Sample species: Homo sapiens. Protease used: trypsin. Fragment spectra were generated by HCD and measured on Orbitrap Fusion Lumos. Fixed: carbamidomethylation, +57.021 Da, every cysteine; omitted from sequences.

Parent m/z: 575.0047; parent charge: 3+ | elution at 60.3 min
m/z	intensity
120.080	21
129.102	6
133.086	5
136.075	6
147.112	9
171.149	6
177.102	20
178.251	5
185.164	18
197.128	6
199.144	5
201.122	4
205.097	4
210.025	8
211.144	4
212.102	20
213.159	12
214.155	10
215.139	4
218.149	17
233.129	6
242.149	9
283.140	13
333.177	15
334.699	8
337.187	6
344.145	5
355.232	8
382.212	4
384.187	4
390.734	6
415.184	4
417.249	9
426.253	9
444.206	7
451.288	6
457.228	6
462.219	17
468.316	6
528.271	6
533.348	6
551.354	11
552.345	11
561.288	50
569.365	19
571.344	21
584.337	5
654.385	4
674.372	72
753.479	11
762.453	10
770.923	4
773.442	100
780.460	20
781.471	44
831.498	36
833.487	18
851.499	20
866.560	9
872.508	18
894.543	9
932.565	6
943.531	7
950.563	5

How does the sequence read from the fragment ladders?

Converting the precursor at m/z 575.0047 (3+) to neutral mass gives 1721.992 Da.

y series, read from the C-terminus, starting from water plus a proton (19.018):
y1 147.112: +128.094 = K
y2 218.149: +71.037 = A
y3 333.177: +115.028 = D
y4 462.219: +129.042 = E
y5 561.288: +99.069 = V
y6 674.372: +113.084 = L/I
y7 773.442: +99.070 = V
y8 872.508: +99.066 = V
y9 943.531: +71.023 = A
MH+ minus the last y ion: 779.47 = a stretch of undetermined residues

b-ion series, N-terminus onward, starting at 1.007 (a proton):
b2 242.149: +241.142 = a mass that would fit L/I + Q
b3 355.232: +113.083 = L/I
b4 468.316: +113.084 = L/I
b5 569.365: +101.049 = T
b7 780.460: +211.095 = a mass that would fit N + P
b8 851.499: +71.039 = A
b9 950.563: +99.064 = V

The steps fix [241.142]LLT[211.095]AVVLVEDAK, where a mass stands for residues that they leave open. Leu and Ile weigh the same, so both are written L.

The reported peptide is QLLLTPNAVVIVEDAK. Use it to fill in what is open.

QL weighs 241.143, for the gap of 241.142.
PN weighs 211.096, for the gap of 211.095.
Peptide mass: 1721.993 Da (calculated).

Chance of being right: 99%
Labelled peaks: 129.102: y1-H2O, 147.112: y1, 171.149: int VV-CO, 185.164: int VI-CO, 197.128: int LT-H2O, 199.144: int VV, 201.122: y2-NH3, 212.102: int PN, 213.159: int VI, 214.155: a2, 215.139: int LT, 218.149: y2, 242.149: b2, 283.140: int PNA, 333.177: y3, 344.145: int VED, 355.232: b3, 384.187: int TPNA, 415.184: int VEDA, 444.206: y4-H2O, 451.288: b4-NH3, 457.228: int IVED, 462.219: y4, 468.316: b4, 551.354: b5-H2O, 552.345: b5-NH3, 561.288: y5, 569.365: b5, 674.372: y6, 762.453: b7-H2O, 773.442: y7, 780.460: b7, 833.487: b8-H2O, 851.499: b8, 872.508: y8, 932.565: b9-H2O, 943.531: y9, 950.563: b9